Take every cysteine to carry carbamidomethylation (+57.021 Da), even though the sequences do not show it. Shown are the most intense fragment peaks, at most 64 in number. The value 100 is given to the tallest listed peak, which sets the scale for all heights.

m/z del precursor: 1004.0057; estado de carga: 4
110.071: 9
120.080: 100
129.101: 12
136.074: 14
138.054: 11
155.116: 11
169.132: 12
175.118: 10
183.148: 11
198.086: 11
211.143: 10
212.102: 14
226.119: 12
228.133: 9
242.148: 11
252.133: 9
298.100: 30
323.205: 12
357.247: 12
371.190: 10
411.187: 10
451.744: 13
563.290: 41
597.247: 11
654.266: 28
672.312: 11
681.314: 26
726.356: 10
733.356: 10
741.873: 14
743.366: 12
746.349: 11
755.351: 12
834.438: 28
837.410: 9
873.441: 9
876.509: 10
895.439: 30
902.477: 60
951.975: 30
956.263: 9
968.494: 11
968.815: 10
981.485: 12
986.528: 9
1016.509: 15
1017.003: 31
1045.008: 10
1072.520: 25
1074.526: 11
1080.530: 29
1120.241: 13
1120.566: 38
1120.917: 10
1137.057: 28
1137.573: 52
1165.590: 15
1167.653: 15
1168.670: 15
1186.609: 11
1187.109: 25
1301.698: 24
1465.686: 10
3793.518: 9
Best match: [+42.0106]-QELNEPPKQSTSFLVLQEILESEEKGDPNKPSGFR, 50%; alternatively QELNEPPK[+42.0106]QSTSFLVLQEILESEEKGDPNKPSGFR, 40%
Too few site-determining ions to place the modification firmly.
Protein match: PDZ and LIM domain protein 1 (PDLIM1, O00151)
Protein positions: 204-238
Measured neutral mass: 4011.994 Da
Peak identities for the first candidate: imm. F 120.08 | y1 175.12 | internal-PPK 323.21 | internal-LQE 371.19 | y8^2 451.74 | y5 563.29 | y16^2 895.44 | y8 902.48 | y17^2 951.98 | y18^2 1016.51 | y18^2 M+1 1017.00 | y10 1074.53 | y19^2 1080.53 | y20^2 1137.06 | y21^2 1186.61 | y21^2 M+1 1187.11

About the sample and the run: The sample is from Homo sapiens. The sample: material: primary proximal tubular epithelial cells; method: SILAC spike-in (heavy reference), Q Exactive. Spectra were acquired by HCD fragmentation.